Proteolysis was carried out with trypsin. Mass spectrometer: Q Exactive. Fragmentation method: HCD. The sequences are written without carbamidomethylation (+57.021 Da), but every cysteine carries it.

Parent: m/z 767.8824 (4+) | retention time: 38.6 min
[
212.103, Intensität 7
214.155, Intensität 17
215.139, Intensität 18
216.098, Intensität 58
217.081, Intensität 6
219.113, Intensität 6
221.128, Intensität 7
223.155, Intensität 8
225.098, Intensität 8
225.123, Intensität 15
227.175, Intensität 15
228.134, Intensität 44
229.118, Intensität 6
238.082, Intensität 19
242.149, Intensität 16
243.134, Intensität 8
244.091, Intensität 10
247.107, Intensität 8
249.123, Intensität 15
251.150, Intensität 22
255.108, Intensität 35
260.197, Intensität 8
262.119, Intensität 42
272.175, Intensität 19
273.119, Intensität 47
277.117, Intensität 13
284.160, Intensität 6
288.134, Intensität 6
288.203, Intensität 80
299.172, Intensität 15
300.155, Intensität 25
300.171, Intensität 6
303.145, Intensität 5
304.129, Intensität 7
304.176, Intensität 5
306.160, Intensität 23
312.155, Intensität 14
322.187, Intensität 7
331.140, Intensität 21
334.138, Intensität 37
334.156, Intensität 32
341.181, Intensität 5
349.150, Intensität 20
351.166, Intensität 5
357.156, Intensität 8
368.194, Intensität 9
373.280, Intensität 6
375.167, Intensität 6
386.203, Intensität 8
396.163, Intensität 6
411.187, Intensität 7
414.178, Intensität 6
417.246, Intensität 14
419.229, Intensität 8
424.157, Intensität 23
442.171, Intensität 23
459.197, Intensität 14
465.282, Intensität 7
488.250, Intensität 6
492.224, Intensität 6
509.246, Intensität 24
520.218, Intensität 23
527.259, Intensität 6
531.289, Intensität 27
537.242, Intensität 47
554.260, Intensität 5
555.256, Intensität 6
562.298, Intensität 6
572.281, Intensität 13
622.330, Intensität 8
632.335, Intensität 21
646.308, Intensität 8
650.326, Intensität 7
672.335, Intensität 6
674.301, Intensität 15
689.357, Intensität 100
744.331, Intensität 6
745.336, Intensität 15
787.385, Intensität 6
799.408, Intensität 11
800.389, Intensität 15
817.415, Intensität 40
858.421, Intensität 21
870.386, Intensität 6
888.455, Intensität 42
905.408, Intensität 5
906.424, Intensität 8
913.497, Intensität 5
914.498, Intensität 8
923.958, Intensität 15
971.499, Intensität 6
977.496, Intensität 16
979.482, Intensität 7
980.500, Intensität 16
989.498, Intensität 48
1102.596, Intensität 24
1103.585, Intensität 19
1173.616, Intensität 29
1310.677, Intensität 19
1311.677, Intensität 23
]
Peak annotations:
mz,ion
288.203,y2
417.246,y3
531.289,y4
632.335,y5
689.357,y6
817.415,y7
888.455,y8
989.498,y9
1102.596,y10
1173.616,y11
1310.677,y12
923.958,y17++
980.500,y18++
262.119,b3
349.150,b4
672.335,y6-NH3
799.408,y7-H2O
800.389,y7-NH3
971.499,y9-H2O
331.140,b4-H2O
459.197,b5-H2O
572.281,b6-H2O
905.408,b9-H2O
255.108,int. GSQ-H2O
273.119,int. GSQ
299.172,int. QLG
300.155,int. LGE
322.187,int. IHA
334.138,int. GEF
386.203,int. GSQL
424.157,int. GNDH
520.218,int. GEFW
1311.677,y12 iso1
Leading candidate: GFGSQLGEFWLGNDHIHALTAQGTNELR (very strong)
Monoisotopic mass: 3067.4900 Da | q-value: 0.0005 | Measured neutral mass: 3067.500 Da